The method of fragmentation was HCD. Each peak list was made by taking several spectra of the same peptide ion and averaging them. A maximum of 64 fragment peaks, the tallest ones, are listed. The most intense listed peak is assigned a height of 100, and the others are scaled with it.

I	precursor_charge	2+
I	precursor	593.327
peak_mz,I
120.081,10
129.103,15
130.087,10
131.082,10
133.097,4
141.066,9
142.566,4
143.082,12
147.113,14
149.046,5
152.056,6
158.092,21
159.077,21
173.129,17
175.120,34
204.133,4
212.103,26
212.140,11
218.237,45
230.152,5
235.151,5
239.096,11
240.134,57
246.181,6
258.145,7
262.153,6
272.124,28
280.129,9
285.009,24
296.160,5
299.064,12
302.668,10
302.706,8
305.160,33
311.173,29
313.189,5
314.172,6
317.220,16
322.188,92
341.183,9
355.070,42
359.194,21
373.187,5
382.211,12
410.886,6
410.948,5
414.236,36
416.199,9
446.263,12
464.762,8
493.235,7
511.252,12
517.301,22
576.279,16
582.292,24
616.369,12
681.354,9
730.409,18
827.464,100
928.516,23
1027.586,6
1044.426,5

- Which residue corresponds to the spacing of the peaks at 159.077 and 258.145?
  The match is valine (V): gap 99.068, residue mass 99.068.

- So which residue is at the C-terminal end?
  Lysine (K)

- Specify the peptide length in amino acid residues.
  12 residues long.

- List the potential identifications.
  GTVTPNVAEAVK (prob. 99%)

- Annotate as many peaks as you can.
  827.464 = y8+; 240.134 = b3-H2O+; 414.236 = y8++; 311.173 = internal PNV; 272.124 = internal AEA; 582.292 = internal PNVAEA; 928.516 = y9+; 517.301 = y5+; 359.194 = b4+; 159.077 = b2+; 730.409 = y7+; 317.220 = y3+; 129.103 = y1-H2O+; 147.113 = y1+; 446.263 = y4+; 511.252 = internal PNVAE; 616.369 = y6+; 382.211 = internal PNVA; 130.087 = y1-NH3+; 131.082 = a2+; 141.066 = b2-H2O+; 341.183 = b4-H2O+; 464.762 = y9++; 258.145 = b3+; 246.181 = y2+; 1027.586 = y10+; 230.152 = a3+

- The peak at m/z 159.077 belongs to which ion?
  Peak at m/z 159.077, assigned b2+: the first 2 residues (GT), charge 1+.